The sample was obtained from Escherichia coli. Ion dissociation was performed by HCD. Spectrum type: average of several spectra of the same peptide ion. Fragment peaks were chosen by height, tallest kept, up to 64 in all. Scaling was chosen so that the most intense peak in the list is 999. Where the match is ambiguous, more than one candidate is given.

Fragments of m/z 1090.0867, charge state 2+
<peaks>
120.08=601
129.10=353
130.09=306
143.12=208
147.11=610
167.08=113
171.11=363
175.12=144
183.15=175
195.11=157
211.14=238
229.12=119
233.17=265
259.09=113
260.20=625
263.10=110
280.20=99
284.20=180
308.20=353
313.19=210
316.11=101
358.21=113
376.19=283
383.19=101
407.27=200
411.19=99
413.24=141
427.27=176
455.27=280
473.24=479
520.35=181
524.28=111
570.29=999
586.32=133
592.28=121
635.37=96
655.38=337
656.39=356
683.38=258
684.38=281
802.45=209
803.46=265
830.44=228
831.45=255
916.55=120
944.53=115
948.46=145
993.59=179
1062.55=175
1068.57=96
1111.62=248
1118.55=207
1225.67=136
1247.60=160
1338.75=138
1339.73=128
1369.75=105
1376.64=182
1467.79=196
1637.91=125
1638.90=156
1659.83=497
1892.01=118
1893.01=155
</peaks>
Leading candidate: LGIEEGIELNPPLFDLFLK with a sodium ion in place of a proton (+21.982 Da) (unlocalised) (prob. 0.99)
Organism: Escherichia coli
Ion assignments: 120.08 immonium F, 129.10 y1-H2O, 130.09 y1-NH3, 143.12 a2, 147.11 y1, 171.11 b2, 260.20 y2, 284.20 b3, 308.20 int. PPL, 316.11 int. EEG, 358.21 int. PLF, 407.27 y3, 413.24 b4, 455.27 int. PPLF, 520.35 y4, 524.28 b5-H2O, 592.28 int. PPLFD(+21.98), 1068.57 b10, 1111.62 y9, 1225.67 y10, 1338.75 y11, 1467.79 y12, 1637.91 y14, 1638.90 y14 13C, 1659.83 b15